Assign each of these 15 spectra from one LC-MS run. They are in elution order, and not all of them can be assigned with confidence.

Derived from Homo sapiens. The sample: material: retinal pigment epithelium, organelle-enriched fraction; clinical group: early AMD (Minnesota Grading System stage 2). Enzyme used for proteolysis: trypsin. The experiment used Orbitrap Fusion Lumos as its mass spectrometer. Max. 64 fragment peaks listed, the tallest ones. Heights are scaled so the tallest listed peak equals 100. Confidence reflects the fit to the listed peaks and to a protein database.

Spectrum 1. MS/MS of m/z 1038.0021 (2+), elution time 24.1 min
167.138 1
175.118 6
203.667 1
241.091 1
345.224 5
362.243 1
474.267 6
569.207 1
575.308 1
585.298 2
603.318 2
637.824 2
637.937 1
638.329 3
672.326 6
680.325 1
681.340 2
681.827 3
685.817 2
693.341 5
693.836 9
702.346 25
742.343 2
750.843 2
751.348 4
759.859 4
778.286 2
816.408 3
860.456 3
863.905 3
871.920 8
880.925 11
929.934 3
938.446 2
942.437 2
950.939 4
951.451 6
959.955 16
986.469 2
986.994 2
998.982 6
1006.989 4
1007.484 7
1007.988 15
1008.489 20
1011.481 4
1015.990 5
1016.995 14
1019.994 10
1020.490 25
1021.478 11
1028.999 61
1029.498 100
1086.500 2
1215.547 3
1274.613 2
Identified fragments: none
Candidates: no peptide assigned

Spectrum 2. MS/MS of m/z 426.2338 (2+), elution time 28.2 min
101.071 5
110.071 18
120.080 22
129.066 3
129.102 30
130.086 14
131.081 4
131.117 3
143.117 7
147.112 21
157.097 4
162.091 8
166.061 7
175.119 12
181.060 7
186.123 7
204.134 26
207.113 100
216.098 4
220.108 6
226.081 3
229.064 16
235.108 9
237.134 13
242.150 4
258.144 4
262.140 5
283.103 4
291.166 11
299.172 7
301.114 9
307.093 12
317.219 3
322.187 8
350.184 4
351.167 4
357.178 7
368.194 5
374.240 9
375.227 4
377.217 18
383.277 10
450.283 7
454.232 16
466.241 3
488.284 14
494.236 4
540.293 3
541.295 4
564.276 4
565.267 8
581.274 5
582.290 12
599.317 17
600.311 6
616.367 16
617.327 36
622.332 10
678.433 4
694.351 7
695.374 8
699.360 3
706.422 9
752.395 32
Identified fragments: 101.071: immonium Q, 129.102: a(2), 130.086: y(1)-NH3, 147.112: y(1), 157.097: b(2), 186.123: y(2)-H2O, 204.134: y(2), 291.166: y(3), 299.172: int(GLQ), 368.194: y(7)-NH3++, 454.232: y(4), 564.276: y(5)-H2O, 565.267: y(5)-NH3, 582.290: y(5), 695.374: y(6), 752.395: y(7)
Candidates:
- VGLQYSGK - almost certain
Chemical formula: C38H62N10O12

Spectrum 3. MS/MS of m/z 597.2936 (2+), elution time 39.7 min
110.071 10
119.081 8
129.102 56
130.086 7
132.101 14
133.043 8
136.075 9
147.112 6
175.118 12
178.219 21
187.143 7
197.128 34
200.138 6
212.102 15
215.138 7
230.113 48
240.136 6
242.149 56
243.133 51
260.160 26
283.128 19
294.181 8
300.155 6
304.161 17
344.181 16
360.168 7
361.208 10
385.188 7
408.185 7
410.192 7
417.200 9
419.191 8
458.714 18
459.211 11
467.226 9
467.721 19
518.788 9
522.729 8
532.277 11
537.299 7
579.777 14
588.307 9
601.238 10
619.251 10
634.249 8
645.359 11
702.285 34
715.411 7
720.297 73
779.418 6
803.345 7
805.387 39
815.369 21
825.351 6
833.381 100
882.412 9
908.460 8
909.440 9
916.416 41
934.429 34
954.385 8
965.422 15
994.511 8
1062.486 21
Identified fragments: 132.101: y(1), 133.043: immonium C(cam), 187.143: int(TL-CO), 197.128: int(TL-H2O), 200.138: b(2), 212.102: int(TQ-H2O), 215.138: int(TL), 230.113: int(TQ), 242.149: y(2)-H2O, 243.133: y(2)-NH3, 260.160: y(2), 344.181: y(3)-NH3, 360.168: b(3), 361.208: y(3), 408.185: b(8)-H2O++, 417.200: b(8)++, 458.714: b(9)-H2O++, 459.211: b(9)-NH3++, 467.721: b(9)++, 601.238: b(6)-H2O, 619.251: b(6), 702.285: b(7)-H2O, 720.297: b(7), 805.387: a(8), 815.369: b(8)-H2O, 833.381: b(8), 916.416: b(9)-H2O, 934.429: b(9), 1062.486: b(10)
Candidates:
- KAC[Carbamidomethyl]GDSTLTQI - almost certain
Chemical formula: C48H84N14O19S

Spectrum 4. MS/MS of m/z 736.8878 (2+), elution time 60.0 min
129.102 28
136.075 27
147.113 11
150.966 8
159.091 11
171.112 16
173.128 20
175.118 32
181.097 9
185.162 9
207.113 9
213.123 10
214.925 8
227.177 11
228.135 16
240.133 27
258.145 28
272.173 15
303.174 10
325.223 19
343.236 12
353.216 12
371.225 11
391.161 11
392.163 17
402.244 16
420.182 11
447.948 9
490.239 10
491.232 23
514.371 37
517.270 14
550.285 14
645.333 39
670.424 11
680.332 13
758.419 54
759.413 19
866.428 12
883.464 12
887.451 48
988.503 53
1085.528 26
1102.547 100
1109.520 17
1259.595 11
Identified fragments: 171.112: b(2), 175.118: y(1), 228.135: int(IN), 240.133: b(3)-H2O, 258.145: b(3), 303.174: y(2), 343.236: a(4), 353.216: b(4)-H2O, 371.225: b(4), 402.244: y(3), 517.270: y(4), 645.333: y(5), 758.419: y(6), 887.451: y(7), 988.503: y(8), 1085.528: y(9)-NH3, 1102.547: y(9)
Candidates:
- LGSINTELQDVQR - almost certain
Chemical formula: C61H105N19O23

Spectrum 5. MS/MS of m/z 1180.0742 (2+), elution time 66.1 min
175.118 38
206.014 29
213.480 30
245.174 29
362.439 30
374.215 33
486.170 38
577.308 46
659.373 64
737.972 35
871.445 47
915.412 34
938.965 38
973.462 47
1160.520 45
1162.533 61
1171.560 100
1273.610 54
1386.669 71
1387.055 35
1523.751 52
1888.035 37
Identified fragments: 175.118: y(1), 659.373: y(5), 871.445: y(7), 915.412: b(17)++, 973.462: b(10), 1160.520: y(9), 1171.560: prec-NH3++, 1273.610: y(10), 1386.669: y(11), 1523.751: y(12)
Candidates:
- NNAGVVSGHHLLEC[Carbamidomethyl]PDELIER - highly likely
Chemical formula: C99H159N31O34S

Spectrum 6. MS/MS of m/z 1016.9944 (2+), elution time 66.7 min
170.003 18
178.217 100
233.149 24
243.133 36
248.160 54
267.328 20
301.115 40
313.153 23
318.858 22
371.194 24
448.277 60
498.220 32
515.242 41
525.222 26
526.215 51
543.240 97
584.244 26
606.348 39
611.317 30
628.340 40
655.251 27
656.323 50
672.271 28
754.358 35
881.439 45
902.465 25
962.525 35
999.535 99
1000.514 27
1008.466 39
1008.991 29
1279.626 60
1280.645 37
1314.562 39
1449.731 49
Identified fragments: 248.160: y(2), 448.277: y(4), 584.244: b(5), 606.348: y(6), 754.358: b(7), 962.525: y(9), 1008.466: prec-NH3++, 1279.626: y(12), 1314.562: b(12), 1449.731: y(14)
Candidates:
- C[Carbamidomethyl]KPSQ[Ammonia-loss]GLSTEENLSASITK - less likely

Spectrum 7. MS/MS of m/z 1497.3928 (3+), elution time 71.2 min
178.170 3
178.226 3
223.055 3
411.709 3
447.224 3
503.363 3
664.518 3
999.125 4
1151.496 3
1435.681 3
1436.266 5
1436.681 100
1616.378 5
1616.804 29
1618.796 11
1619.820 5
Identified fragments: none
Candidates:
- PIHHPLVLKTNFEEEEEVDEQNDASSLWTKTPEEIEEK - less likely
- M[Oxidation]WYVSTRGVAPRVNFEGALFSGYAPDGGLFMPEELPQLDR at M+1 - less likely
- MWYVSTRGVAPRVNFEGALFSGYAPDGGLFM[Oxidation]PEELPQLDR at M+1 - less likely

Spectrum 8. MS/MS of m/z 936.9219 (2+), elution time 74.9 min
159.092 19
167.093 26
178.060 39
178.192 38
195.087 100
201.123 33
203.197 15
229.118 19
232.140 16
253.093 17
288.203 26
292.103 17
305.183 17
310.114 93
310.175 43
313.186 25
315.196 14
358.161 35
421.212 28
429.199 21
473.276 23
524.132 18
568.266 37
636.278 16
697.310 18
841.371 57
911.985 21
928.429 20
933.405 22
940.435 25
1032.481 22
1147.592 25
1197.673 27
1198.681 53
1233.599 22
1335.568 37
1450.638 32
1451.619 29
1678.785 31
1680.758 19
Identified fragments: 159.092: immonium W, 167.093: a(2), 195.087: b(2), 201.123: int(DL-CO), 229.118: int(DL), 253.093: int(HD), 292.103: b(3)-H2O, 310.114: b(3), 310.175: y(2), 421.212: y(3)-H2O, 568.266: y(4), 841.371: y(6), 933.405: b(9), 940.435: y(7), 1032.481: b(10), 1450.638: y(12), 1678.785: y(14)
Candidates:
- GHDLNED[Dehydrated]GLVSWEEYK - less likely
- GHDLNE[Dehydrated]DGLVSWEEYK - less likely
The site of the modification is ambiguous.

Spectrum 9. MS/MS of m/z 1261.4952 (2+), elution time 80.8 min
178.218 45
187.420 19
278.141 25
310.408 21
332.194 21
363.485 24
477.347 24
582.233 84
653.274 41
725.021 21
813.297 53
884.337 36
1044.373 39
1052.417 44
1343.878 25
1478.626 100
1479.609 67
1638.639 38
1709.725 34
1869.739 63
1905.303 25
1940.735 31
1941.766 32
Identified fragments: 582.233: b(5), 653.274: b(6), 813.297: b(7), 884.337: b(8), 1044.373: b(9), 1052.417: y(8), 1478.626: y(12), 1638.639: y(13), 1709.725: y(14), 1869.739: y(15), 1940.735: y(16)
Candidates:
- C[Pyro-carbamidomethyl]LSTHAC[Carbamidomethyl]AC[Carbamidomethyl]PLTDAEC[Carbamidomethyl]VEC[Carbamidomethyl]ER - less likely

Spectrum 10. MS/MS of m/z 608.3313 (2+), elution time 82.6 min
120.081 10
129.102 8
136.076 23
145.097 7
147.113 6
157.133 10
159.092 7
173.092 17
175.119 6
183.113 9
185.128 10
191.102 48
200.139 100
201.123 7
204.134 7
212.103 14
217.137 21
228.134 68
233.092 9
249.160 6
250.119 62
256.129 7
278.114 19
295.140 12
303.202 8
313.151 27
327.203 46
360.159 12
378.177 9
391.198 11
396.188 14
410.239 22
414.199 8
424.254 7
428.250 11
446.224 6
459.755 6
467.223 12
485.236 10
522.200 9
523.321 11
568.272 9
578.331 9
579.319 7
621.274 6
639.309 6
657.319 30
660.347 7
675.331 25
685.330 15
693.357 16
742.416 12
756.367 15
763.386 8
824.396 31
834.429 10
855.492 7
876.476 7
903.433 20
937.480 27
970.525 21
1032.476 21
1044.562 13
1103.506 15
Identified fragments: 173.092: y(2)-H2O, 191.102: y(2), 200.139: a(2), 228.134: b(2), 295.140: int(PNT-H2O), 313.151: int(PNT), 327.203: b(3), 410.239: b(4)-H2O, 414.199: int(PNTT), 428.250: b(4), 446.224: y(5)-H2O, 485.236: int(PNTTA), 523.321: b(5)-H2O, 657.319: y(7)-H2O, 675.331: y(7), 970.525: y(10)-H2O
Candidates:
- NLVTLPNTTATA - highly likely
Chemical formula: C52H90N14O19

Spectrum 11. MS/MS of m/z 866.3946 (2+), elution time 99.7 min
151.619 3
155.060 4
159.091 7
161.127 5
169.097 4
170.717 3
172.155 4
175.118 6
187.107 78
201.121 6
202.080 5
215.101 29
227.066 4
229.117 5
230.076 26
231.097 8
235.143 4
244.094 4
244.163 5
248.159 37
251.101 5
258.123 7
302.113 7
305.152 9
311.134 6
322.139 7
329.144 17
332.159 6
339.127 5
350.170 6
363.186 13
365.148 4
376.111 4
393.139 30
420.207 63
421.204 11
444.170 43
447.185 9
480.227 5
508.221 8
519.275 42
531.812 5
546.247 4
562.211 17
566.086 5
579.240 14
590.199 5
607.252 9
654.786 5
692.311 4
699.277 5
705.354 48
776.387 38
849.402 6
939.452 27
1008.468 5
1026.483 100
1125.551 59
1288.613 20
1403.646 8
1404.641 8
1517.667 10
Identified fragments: none
Candidates: unknown

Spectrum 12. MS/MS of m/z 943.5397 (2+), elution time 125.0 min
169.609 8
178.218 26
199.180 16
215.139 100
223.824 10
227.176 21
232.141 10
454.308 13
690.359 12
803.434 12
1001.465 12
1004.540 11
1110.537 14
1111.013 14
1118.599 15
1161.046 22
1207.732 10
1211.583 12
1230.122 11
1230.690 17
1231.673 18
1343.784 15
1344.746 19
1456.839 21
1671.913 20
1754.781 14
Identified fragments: 199.180: a(2), 215.139: y(2), 227.176: b(2), 454.308: b(4), 690.359: int(PHDNLI), 1118.599: y(10)-NH3, 1230.690: b(11), 1343.784: b(12), 1456.839: b(13), 1671.913: b(15)
Candidates:
- ILVQLSPHDNLILSQPV - highly likely
Chemical formula: C86H144N22O25

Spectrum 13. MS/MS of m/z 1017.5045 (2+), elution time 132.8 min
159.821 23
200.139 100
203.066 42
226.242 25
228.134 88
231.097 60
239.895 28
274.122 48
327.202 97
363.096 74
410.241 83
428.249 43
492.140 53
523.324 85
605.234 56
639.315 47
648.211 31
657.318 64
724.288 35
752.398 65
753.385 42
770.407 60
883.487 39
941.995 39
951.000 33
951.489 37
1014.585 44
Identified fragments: 200.139: a(2), 203.066: int(SD), 228.134: b(2), 231.097: y(2)-H2O, 274.122: int(LC[Carbamidomethyl]), 327.202: b(3), 363.096: int(C[Carbamidomethyl]SD), 410.241: b(4)-H2O, 428.249: b(4), 492.140: int(C[Carbamidomethyl]SDE), 523.324: b(5)-H2O, 724.288: y(6)
Candidates:
- NLVTLPNTTATAILC[Carbamidomethyl]SDET - about even

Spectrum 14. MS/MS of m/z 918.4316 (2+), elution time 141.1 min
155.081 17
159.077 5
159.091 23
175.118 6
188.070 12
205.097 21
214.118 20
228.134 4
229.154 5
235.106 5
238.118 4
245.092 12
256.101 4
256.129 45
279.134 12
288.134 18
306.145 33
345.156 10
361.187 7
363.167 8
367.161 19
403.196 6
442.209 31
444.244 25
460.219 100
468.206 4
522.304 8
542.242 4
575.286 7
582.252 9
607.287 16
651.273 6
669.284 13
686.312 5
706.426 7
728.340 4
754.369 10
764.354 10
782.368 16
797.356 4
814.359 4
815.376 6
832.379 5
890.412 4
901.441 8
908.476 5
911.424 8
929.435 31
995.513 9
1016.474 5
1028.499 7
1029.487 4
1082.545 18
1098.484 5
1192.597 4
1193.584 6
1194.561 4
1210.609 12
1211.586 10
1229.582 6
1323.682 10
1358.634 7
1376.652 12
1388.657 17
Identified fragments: 155.081: int(PG), 159.077: int(GT), 159.091: immonium W, 205.097: y(1), 214.118: b(2), 235.106: int(FS), 238.118: int(PGT-H2O), 256.129: int(PGT), 288.134: y(2)-H2O, 306.145: y(2), 345.156: y(3)-H2O, 361.187: b(3), 363.167: y(3), 367.161: int(PPGD), 403.196: int(FPGT), 442.209: y(4)-H2O, 460.219: y(4), 468.206: int(PPGDT), 582.252: int(PPGDTN), 607.287: y(5), 797.356: b(8)-NH3, 1098.484: b(11)-H2O, 1211.586: b(12)-H2O, 1229.582: b(12), 1358.634: b(13)-H2O, 1376.652: b(13), 1388.657: y(13)
Candidates:
- VNFSPPGDTNSLFPGTW - almost certain
Chemical formula: C85H118N20O26

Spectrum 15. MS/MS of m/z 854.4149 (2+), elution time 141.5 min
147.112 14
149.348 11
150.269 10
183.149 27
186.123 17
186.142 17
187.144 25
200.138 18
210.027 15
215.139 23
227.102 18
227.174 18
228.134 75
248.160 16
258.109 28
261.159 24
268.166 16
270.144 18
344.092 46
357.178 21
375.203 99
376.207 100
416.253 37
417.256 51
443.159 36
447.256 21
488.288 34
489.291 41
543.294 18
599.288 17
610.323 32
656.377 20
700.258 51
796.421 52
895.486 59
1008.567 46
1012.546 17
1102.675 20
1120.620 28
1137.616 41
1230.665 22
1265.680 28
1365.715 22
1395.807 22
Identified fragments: 147.112: y(1), 200.138: y(2)-H2O, 344.092: b(3), 357.178: int(EVQ), 443.159: b(4), 447.256: y(5), 610.323: y(6), 700.258: b(6), 796.421: y(8), 895.486: y(9), 1008.567: y(10), 1137.616: y(11), 1265.680: y(12)
Candidates:
- C[Pyro-carbamidomethyl]AEVQEIVSVYASAAK - more likely than not